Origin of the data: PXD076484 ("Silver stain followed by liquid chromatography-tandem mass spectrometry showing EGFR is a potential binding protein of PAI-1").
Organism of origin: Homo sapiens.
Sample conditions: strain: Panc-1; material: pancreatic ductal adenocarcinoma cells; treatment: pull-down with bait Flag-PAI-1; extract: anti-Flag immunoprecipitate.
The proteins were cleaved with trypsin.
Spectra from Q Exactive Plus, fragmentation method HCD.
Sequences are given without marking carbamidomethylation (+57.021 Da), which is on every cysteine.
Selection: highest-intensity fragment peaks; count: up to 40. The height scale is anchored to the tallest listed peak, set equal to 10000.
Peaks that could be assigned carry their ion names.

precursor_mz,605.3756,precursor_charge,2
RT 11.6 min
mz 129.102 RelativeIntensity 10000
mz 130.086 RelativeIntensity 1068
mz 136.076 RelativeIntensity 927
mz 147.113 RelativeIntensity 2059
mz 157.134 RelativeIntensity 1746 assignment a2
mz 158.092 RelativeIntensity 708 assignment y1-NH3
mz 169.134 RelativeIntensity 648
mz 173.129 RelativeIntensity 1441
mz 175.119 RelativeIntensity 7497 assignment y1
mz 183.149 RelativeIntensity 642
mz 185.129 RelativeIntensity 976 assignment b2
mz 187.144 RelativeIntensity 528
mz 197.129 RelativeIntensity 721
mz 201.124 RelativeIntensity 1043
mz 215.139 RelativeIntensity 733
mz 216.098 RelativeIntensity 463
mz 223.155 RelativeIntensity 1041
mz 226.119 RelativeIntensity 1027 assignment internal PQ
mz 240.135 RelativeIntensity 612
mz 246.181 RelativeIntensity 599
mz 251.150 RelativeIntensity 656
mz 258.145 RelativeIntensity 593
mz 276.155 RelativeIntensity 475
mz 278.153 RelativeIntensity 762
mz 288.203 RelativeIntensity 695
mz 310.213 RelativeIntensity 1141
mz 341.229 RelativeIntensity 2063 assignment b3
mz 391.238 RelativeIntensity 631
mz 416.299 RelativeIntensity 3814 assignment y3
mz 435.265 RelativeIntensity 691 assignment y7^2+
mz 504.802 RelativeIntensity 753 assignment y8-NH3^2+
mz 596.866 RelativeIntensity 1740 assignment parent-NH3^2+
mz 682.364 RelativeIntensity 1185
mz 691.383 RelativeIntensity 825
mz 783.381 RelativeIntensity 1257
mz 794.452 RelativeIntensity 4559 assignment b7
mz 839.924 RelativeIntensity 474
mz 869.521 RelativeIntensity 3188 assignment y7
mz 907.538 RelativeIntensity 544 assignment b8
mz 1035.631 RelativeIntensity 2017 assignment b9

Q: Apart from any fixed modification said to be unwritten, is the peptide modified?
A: None to report.

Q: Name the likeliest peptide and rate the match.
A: AIRPQIDLKR - 0.98

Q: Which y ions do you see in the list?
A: y1, y3 and y7.